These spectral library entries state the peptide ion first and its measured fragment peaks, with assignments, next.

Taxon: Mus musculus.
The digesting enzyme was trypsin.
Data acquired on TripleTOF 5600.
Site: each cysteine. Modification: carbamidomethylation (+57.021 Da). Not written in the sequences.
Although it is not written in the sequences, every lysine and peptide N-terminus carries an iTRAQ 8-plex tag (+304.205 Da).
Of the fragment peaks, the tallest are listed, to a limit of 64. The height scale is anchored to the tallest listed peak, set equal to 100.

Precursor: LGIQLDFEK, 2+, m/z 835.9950
Masse 141.091, Int. 5
Masse 141.102, Int. 5
Masse 143.104, Int. 10
Masse 145.111, Int. 7
Masse 147.112, Int. 5
Masse 160.085, Int. 8
Masse 162.100, Int. 4
Masse 188.128, Int. 4
Masse 201.181, Int. 14
Masse 203.186, Int. 6
Masse 219.192, Int. 10
Masse 304.231, Int. 6
Masse 305.207, Int. 12
Masse 390.301, Int. 9 (a1)
Masse 404.285, Int. 3
Masse 418.293, Int. 35 (b1)
Masse 418.312, Int. 8
Masse 440.289, Int. 3
Masse 451.310, Int. 7 (y1)
Masse 451.328, Int. 7
Masse 475.318, Int. 11 (b2)
Masse 487.222, Int. 4
Masse 560.403, Int. 5 (a3)
Masse 587.413, Int. 3
Masse 588.403, Int. 8 (b3)
Masse 699.406, Int. 3
Masse 701.357, Int. 5
Masse 706.425, Int. 4
Masse 716.456, Int. 10 (b4)
Masse 727.422, Int. 8 (y3)
Masse 800.432, Int. 11
Masse 827.491, Int. 4 (precursor-NH3++)
Masse 829.560, Int. 6 (b5)
Masse 842.451, Int. 4 (y4)
Masse 871.518, Int. 5
Masse 915.447, Int. 10
Masse 944.544, Int. 6
Masse 944.575, Int. 6 (b6)
Masse 949.489, Int. 5
Masse 956.560, Int. 3
Masse 1043.522, Int. 7
Masse 1066.589, Int. 3 (y6-NH3)
Masse 1083.596, Int. 4 (y6)
Masse 1091.597, Int. 3
Masse 1091.657, Int. 4 (b7)
Masse 1110.625, Int. 4
Masse 1148.600, Int. 5
Masse 1220.681, Int. 6 (b8)
Masse 1239.673, Int. 3
Masse 1253.602, Int. 5
Masse 1253.653, Int. 19
Masse 1253.689, Int. 14 (y8)
Masse 1253.729, Int. 7
Masse 1254.631, Int. 6
Masse 1347.786, Int. 5
Masse 1366.730, Int. 10
Masse 1366.773, Int. 15
Masse 1366.804, Int. 16
Masse 1367.708, Int. 4
Masse 1448.783, Int. 3
Masse 1452.827, Int. 5
Masse 1453.775, Int. 3
Masse 1670.813, Int. 7
Masse 1670.987, Int. 100 (precursor)
Match confidence: 99%

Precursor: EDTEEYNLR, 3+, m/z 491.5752
Masse 102.055, Int. 23 (imm E)
Masse 130.050, Int. 8
Masse 136.076, Int. 63 (imm Y)
Masse 141.102, Int. 14
Masse 143.100, Int. 10
Masse 147.108, Int. 14
Masse 153.066, Int. 8
Masse 156.113, Int. 7
Masse 157.097, Int. 7
Masse 158.091, Int. 18 (y1-NH3)
Masse 160.087, Int. 37
Masse 162.094, Int. 8
Masse 171.077, Int. 9
Masse 175.119, Int. 51 (y1)
Masse 189.088, Int. 7
Masse 199.072, Int. 12
Masse 200.138, Int. 13
Masse 201.184, Int. 19
Masse 203.182, Int. 7
Masse 217.084, Int. 6
Masse 219.195, Int. 11
Masse 227.069, Int. 7
Masse 231.098, Int. 8 (int(TE))
Masse 241.079, Int. 8 (int(EE-H2O))
Masse 247.107, Int. 20
Masse 259.092, Int. 7 (int(EE))
Masse 265.116, Int. 10
Masse 271.177, Int. 17 (y2-NH3)
Masse 275.105, Int. 7
Masse 278.114, Int. 19 (int(YN))
Masse 288.203, Int. 24 (y2)
Masse 304.161, Int. 18
Masse 305.209, Int. 34
Masse 305.214, Int. 12 (whole tag)
Masse 368.191, Int. 10
Masse 385.219, Int. 24 (y3-NH3)
Masse 389.145, Int. 11
Masse 402.245, Int. 41 (y3)
Masse 406.259, Int. 7 (a1)
Masse 434.253, Int. 83 (b1)
Masse 452.275, Int. 11
Masse 531.269, Int. 14 (b2-H2O)
Masse 548.284, Int. 12 (y4-NH3)
Masse 549.281, Int. 82 (b2)
Masse 565.307, Int. 100 (y4)
Masse 587.280, Int. 11
Masse 588.275, Int. 11
Masse 622.339, Int. 7 (a3)
Masse 632.296, Int. 8
Masse 632.320, Int. 36 (b3-H2O)
Masse 650.324, Int. 19 (b3)
Masse 676.336, Int. 19 (y5-H2O)
Masse 676.358, Int. 8
Masse 677.328, Int. 7 (y5-NH3)
Masse 694.347, Int. 97 (y5)
Masse 751.384, Int. 9
Masse 761.360, Int. 7 (b4-H2O)
Masse 779.366, Int. 17 (b4)
Masse 779.390, Int. 11
Masse 805.376, Int. 16 (y6-H2O)
Masse 805.401, Int. 13
Masse 823.397, Int. 39 (y6)
Masse 824.414, Int. 7
Masse 908.404, Int. 7 (b5)
Match confidence: 99%

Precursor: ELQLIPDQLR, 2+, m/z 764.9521
Masse 141.093, Int. 10
Masse 143.101, Int. 8
Masse 145.101, Int. 5
Masse 147.111, Int. 5
Masse 158.094, Int. 5 (y1-NH3)
Masse 160.088, Int. 10
Masse 171.058, Int. 4
Masse 175.117, Int. 13 (y1)
Masse 201.183, Int. 17
Masse 203.183, Int. 7
Masse 219.193, Int. 10
Masse 221.197, Int. 5
Masse 255.086, Int. 5
Masse 276.193, Int. 9
Masse 305.211, Int. 7 (whole tag)
Masse 341.146, Int. 7 (int(PDQ))
Masse 404.280, Int. 13
Masse 406.263, Int. 5 (a1)
Masse 416.264, Int. 23 (y3)
Masse 418.303, Int. 6
Masse 434.240, Int. 11
Masse 434.257, Int. 21 (b1)
Masse 451.311, Int. 5
Masse 491.326, Int. 4
Masse 511.180, Int. 6
Masse 547.328, Int. 7
Masse 548.370, Int. 19
Masse 566.246, Int. 5
Masse 579.365, Int. 7
Masse 611.304, Int. 5
Masse 611.323, Int. 7 (y5-NH3)
Masse 628.339, Int. 26 (y5)
Masse 675.391, Int. 18 (b3)
Masse 741.443, Int. 6
Masse 760.486, Int. 5 (a4)
Masse 767.441, Int. 4
Masse 777.382, Int. 18
Masse 777.405, Int. 8
Masse 788.470, Int. 9 (b4)
Masse 788.499, Int. 7
Masse 854.501, Int. 10 (y7)
Masse 854.526, Int. 6
Masse 861.463, Int. 7
Masse 890.472, Int. 6
Masse 901.543, Int. 9
Masse 901.576, Int. 11 (b5)
Masse 982.566, Int. 10 (y8)
Masse 1003.563, Int. 7
Masse 1095.618, Int. 8
Masse 1095.645, Int. 13 (y9)
Masse 1095.681, Int. 8
Masse 1113.647, Int. 6 (b7)
Masse 1206.699, Int. 5
Masse 1212.661, Int. 5
Masse 1223.548, Int. 5
Masse 1224.654, Int. 8
Masse 1224.700, Int. 40 (b8-NH3)
Masse 1290.483, Int. 5
Masse 1310.698, Int. 6
Masse 1382.820, Int. 7
Masse 1383.754, Int. 6
Masse 1385.802, Int. 6
Masse 1388.812, Int. 5
Masse 1528.901, Int. 100 (precursor)
Match confidence: 99%

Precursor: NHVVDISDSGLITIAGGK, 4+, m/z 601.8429
Masse 110.074, Int. 36 (imm H)
Masse 136.079, Int. 15
Masse 141.097, Int. 19
Masse 143.101, Int. 20
Masse 145.101, Int. 17
Masse 147.110, Int. 38
Masse 159.106, Int. 18
Masse 160.087, Int. 27
Masse 160.096, Int. 15
Masse 171.059, Int. 22
Masse 175.122, Int. 14
Masse 187.147, Int. 37
Masse 201.183, Int. 75
Masse 203.183, Int. 39
Masse 215.139, Int. 17 (int(IT))
Masse 219.195, Int. 41
Masse 221.192, Int. 29
Masse 255.086, Int. 19
Masse 304.225, Int. 17
Masse 305.209, Int. 27
Masse 321.217, Int. 15
Masse 323.218, Int. 17
Masse 419.248, Int. 58 (b1)
Masse 419.267, Int. 14
Masse 451.316, Int. 46 (y1)
Masse 508.345, Int. 35 (y2)
Masse 545.307, Int. 21
Masse 548.356, Int. 17
Masse 556.295, Int. 32
Masse 556.314, Int. 40 (b2)
Masse 556.318, Int. 38
Masse 565.350, Int. 67
Masse 565.367, Int. 67 (y3)
Masse 627.373, Int. 20
Masse 636.389, Int. 93 (y4)
Masse 636.418, Int. 30
Masse 636.834, Int. 21
Masse 655.365, Int. 44
Masse 655.375, Int. 35
Masse 655.388, Int. 33 (b3)
Masse 664.827, Int. 33
Masse 665.339, Int. 42
Masse 721.392, Int. 26 (b11++)
Masse 725.415, Int. 16
Masse 749.483, Int. 21 (y5)
Masse 754.479, Int. 16
Masse 757.443, Int. 18
Masse 850.520, Int. 16 (y6)
Masse 869.466, Int. 20
Masse 869.475, Int. 100 (b5)
Masse 954.561, Int. 16 (a6)
Masse 982.552, Int. 20
Masse 982.561, Int. 38 (b6)
Masse 1051.595, Int. 26 (b7-H2O)
Masse 1069.609, Int. 47 (b7)
Masse 1184.615, Int. 20
Masse 1184.621, Int. 41 (b8)
Masse 1253.641, Int. 31 (b9-H2O)
Masse 1291.640, Int. 19
Masse 1310.655, Int. 79 (b10-H2O)
Masse 1311.683, Int. 40
Masse 1328.664, Int. 40 (b10)
Masse 1328.719, Int. 24
Masse 1414.762, Int. 18
Match confidence: 99%

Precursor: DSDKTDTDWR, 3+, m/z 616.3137
Masse 125.067, Int. 7
Masse 126.076, Int. 8
Masse 127.080, Int. 10
Masse 132.074, Int. 8
Masse 143.105, Int. 14
Masse 145.100, Int. 8
Masse 147.108, Int. 7
Masse 153.062, Int. 7
Masse 154.073, Int. 23
Masse 156.080, Int. 14
Masse 157.095, Int. 13
Masse 158.081, Int. 26
Masse 159.102, Int. 22
Masse 160.088, Int. 86
Masse 161.111, Int. 7
Masse 162.095, Int. 23
Masse 163.099, Int. 28
Masse 165.113, Int. 7
Masse 165.123, Int. 7
Masse 166.101, Int. 20
Masse 175.121, Int. 14 (y1)
Masse 201.183, Int. 28
Masse 203.182, Int. 19
Masse 219.196, Int. 7
Masse 229.111, Int. 10
Masse 299.153, Int. 11
Masse 305.204, Int. 8
Masse 307.189, Int. 7
Masse 317.172, Int. 19
Masse 321.206, Int. 13
Masse 323.219, Int. 11
Masse 327.145, Int. 8
Masse 335.181, Int. 21
Masse 344.173, Int. 11 (y2-NH3)
Masse 361.197, Int. 100 (y2)
Masse 420.233, Int. 11 (b1)
Masse 421.244, Int. 11
Masse 433.245, Int. 7
Masse 438.236, Int. 7
Masse 466.303, Int. 7
Masse 491.252, Int. 10
Masse 493.270, Int. 7
Masse 494.280, Int. 9
Masse 533.261, Int. 14
Masse 537.276, Int. 7
Masse 564.324, Int. 7
Masse 577.267, Int. 13 (y4)
Masse 613.353, Int. 12
Masse 622.289, Int. 13 (b3)
Masse 622.320, Int. 7
Masse 673.385, Int. 22
Masse 687.410, Int. 10
Masse 688.394, Int. 8
Masse 689.402, Int. 13
Masse 715.369, Int. 6
Masse 716.396, Int. 9
Masse 717.382, Int. 8
Masse 771.864, Int. 10
Masse 793.477, Int. 12
Masse 897.507, Int. 16
Masse 966.448, Int. 7
Masse 1182.519, Int. 11
Masse 1183.547, Int. 7
Masse 1486.722, Int. 17 (b8)
Match confidence: 99%